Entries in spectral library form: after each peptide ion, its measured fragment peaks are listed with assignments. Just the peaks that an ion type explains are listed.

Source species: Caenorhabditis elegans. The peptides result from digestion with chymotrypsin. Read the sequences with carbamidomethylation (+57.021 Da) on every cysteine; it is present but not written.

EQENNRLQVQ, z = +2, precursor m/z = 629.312
- 129.066(0.37) <y1-18>
- 130.050(0.41) <y1-17>
- 147.076(1.00) <y1>
- 216.098(0.29) <EN-28 internal>
- 240.098(0.52) <b2-18>
- 242.150(0.09) <LQ internal>
- 244.093(0.08) <EN internal>
- 246.145(0.59) <y2>
- 258.109(0.18) <b2>
- 643.390(0.09) <y5>
- 753.328(0.59) <b6-18>
- 757.426(0.22) <y6>
- 771.341(0.19) <b6>
- 854.452(0.14) <y7-17>
- 866.414(0.33) <b7-18>
- 871.474(0.33) <y7>
- 983.493(0.15) <y8-17>
- 984.487(0.38) <a8>
- 994.473(0.55) <b8-18>
- 1000.518(0.72) <y8>
- 1012.483(0.26) <b8>
- 1083.557(0.35) <a9>
- 1111.549(0.15) <b9>
Confidence: almost certain

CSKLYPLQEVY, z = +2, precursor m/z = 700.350
- 133.043(0.07) <a1>
- 136.076(0.38) <Imm-Y>
- 182.081(0.40) <y1>
- 183.149(0.16) <PL-28 internal>
- 201.124(0.22) <EV-28 internal>
- 211.145(0.19) <PL internal>
- 220.075(0.06) <a2>
- 229.119(0.10) <EV internal>
- 240.098(0.13) <QE-18 internal>
- 242.150(0.09) <LQ internal>
- 248.070(0.13) <b2>
- 258.109(0.43) <QE internal>
- 281.150(0.23) <y2>
- 339.203(0.45) <PLQ internal>
- 358.155(0.06) <b3-18>
- 371.193(0.07) <LQE internal>
- 376.166(0.15) <b3>
- 405.250(0.05) <KLY internal>
- 468.246(0.44) <PLQE internal>
- 471.239(0.30) <b4-18>
- 502.267(0.09) <YPLQ internal>
- 567.315(0.13) <PLQEV internal>
- 624.319(0.21) <a5>
- 634.303(0.18) <b5-18>
- 652.314(0.98) <b5>
- 721.372(0.35) <a6>
- 749.367(0.56) <b6>
- 834.456(0.45) <a7>
- 844.439(0.08) <b7-18>
- 862.450(1.00) <b7>
- 972.497(0.05) <b8-18>
- 990.509(0.40) <b8>
- 1091.558(0.14) <a9>
- 1101.542(0.05) <b9-18>
- 1119.551(0.37) <b9>
Confidence: almost certain

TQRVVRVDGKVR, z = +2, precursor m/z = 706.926
- 157.109(0.03) <y1-18>
- 175.119(0.24) <y1>
- 230.114(0.05) <b2>
- 369.189(0.03) <b3-17>
- 386.215(0.06) <b3>
- 442.279(0.04) <y4-17>
- 459.305(0.49) <y4>
- 557.306(0.04) <y5-17>
- 574.332(0.03) <y5>
- 673.400(0.03) <y6>
- 697.922(1.00) <p-18^2+>
- 911.541(0.04) <y8-17>
- 937.522(0.18) <b8-17>
- 954.549(0.24) <b8>
- 1010.613(0.04) <y9-17>
- 1139.666(0.06) <b10>
- 1210.740(0.04) <a11>
- 1221.718(0.06) <b11-17>
- 1238.735(0.12) <b11>
Confidence: almost certain

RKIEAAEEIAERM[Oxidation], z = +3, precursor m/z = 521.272
- 143.081(0.08) <AA internal>
- 173.092(0.12) <EA-28 internal>
- 201.087(0.24) <EA internal>
- 241.082(0.08) <EE-18 internal>
- 258.156(0.09) <y2-64>
- 259.093(0.10) <EE internal>
- 285.203(0.05) <b2>
- 322.154(0.15) <y2>
- 357.188(0.05) <AER internal>
- 370.293(0.08) <a3>
- 387.199(0.15) <y3-64>
- 398.288(0.08) <b3>
- 433.187(0.05) <y3-18>
- 451.198(0.34) <y3>
- 458.237(0.92) <y4-64>
- 499.336(0.14) <a4>
- 504.224(0.12) <y4-18>
- 509.320(0.07) <b4-18>
- 527.331(0.38) <b4>
- 570.373(0.43) <a5>
- 571.321(0.59) <y5-64>
- 580.358(0.06) <b5-18>
- 598.368(0.55) <b5>
- 635.319(0.65) <y5>
- 641.411(0.66) <a6>
- 669.406(0.59) <b6>
- 700.364(0.55) <y6-64>
- 746.355(0.14) <y6-18>
- 764.362(0.41) <y6>
- 770.453(0.30) <a7>
- 780.438(0.09) <b7-18>
- 798.448(0.68) <b7>
- 829.407(0.33) <y7-64>
- 875.394(0.09) <y7-18>
- 893.405(0.19) <y7>
- 899.496(0.32) <a8>
- 909.480(0.09) <b8-18>
- 927.491(1.00) <b8>
Confidence: almost certain

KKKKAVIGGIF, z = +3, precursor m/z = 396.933
- 115.050(0.02) <GG internal>
- 120.081(1.00) <Imm-F>
- 129.102(0.21) <b2^2+>
- 143.118(0.08) <AV-28 internal>
- 166.087(0.82) <y1>
- 171.113(0.06) <AV internal>
- 185.165(0.03) <VI-28 internal>
- 200.140(0.02) <KA internal>
- 213.161(0.02) <VI internal>
- 228.135(0.04) <IGG internal>
- 257.198(0.07) <b2>
- 390.280(0.02) <b7-17^2+>
- 398.795(0.02) <b7^2+>
- 584.426(0.02) <b5>
- 655.502(0.04) <a6>
- 683.497(0.07) <b6>
- 768.585(0.03) <a7>
- 796.580(0.04) <b7>
- 853.602(0.07) <b8>
- 882.629(0.09) <a9>
- 893.598(0.03) <b9-17>
- 910.625(0.21) <b9>
Confidence: almost certain